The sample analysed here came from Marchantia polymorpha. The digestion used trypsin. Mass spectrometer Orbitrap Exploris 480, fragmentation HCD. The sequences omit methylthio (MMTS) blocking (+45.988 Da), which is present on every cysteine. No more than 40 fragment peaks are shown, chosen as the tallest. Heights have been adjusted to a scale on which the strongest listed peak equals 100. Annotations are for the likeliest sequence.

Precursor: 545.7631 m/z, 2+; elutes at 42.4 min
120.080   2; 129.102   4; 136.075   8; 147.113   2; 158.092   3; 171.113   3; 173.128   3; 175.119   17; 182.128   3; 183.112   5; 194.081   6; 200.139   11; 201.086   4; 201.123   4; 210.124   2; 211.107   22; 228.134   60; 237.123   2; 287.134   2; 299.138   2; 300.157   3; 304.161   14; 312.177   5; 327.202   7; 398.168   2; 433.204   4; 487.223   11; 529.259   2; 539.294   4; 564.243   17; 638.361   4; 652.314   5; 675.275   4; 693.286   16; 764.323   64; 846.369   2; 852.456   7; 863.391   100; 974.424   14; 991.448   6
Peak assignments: 175.12 -> y1 | 304.16 -> y2 | 433.20 -> y3 | 564.24 -> y4 | 693.29 -> y5 | 764.32 -> y6 | 863.39 -> y7 | 991.45 -> y8 | 228.13 -> b2 | 327.20 -> b3 | 158.09 -> y1-NH3 | 287.13 -> y2-NH3 | 675.28 -> y5-H2O | 846.37 -> y7-NH3 | 974.42 -> y8-NH3 | 487.22 -> y8-H2O 2+ | 210.12 -> b2-H2O | 211.11 -> b2-NH3 | 200.14 -> a2 | 171.11 -> internal VA | 201.09 -> internal AE | 300.16 -> internal VAE
Best match: VQVAEMEER [secure]
PTMs: none
Formula: C44H75N13O17S
Calculated mass: 1089.5125 Da
Intensity explained: 85%
From protein: Uncharacterized protein (AXG93_4751s1080, A0A176VFI2)
Protein's organism: Marchantia polymorpha
Residues whose order the peaks leave open: none